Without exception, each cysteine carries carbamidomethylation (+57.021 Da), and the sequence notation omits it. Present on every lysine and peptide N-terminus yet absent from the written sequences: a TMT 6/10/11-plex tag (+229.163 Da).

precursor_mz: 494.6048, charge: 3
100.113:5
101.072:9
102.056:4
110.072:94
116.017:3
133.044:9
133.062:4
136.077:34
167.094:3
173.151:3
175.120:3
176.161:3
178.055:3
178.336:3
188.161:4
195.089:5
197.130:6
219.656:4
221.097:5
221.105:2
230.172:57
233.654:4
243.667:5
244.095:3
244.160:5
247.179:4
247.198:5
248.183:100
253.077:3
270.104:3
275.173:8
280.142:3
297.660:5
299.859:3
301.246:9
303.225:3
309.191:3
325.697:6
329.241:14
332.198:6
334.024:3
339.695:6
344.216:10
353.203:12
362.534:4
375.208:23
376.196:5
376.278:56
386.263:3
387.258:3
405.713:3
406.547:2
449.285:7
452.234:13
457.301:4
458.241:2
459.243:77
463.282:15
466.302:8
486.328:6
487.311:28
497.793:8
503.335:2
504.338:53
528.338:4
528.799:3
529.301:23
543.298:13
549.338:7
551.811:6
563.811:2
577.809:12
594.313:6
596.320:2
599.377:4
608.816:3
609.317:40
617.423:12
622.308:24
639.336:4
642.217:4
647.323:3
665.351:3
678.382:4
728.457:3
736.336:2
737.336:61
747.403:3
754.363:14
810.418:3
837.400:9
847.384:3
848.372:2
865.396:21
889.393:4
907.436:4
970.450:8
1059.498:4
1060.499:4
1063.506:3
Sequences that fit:
- NDYDQLQK	almost certain
Molecular formula: C59[13C]8H106N14[15N]2O21
Calculated monoisotopic mass: 1480.7928 Da
Matched intensity: 42%
Cleavages seen: 7 of 7
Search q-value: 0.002
Precursor neutral mass: 1480.793 Da
Fragment assignments: b2 (459.243), b4 (737.336), whole tag (230.172), y1 (376.278), y2 (504.338), Y immonium (136.077), y2-17 (487.311), b3 (622.308), b5 (865.396), y3 (617.423), b1 (344.216), Q immonium (101.072), a5 (837.400), y2-18 (486.328), a3 (594.313), y2-17(2+) (244.160), y4-17 (728.457), b5-18 (847.384), b5-17 (848.372)

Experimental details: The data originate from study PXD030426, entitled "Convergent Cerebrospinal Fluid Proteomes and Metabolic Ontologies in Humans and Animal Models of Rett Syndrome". The study's record names Homo sapiens and Rattus norvegicus. Digest: trypsin. Data were collected with HCD fragmentation on Orbitrap Fusion Lumos.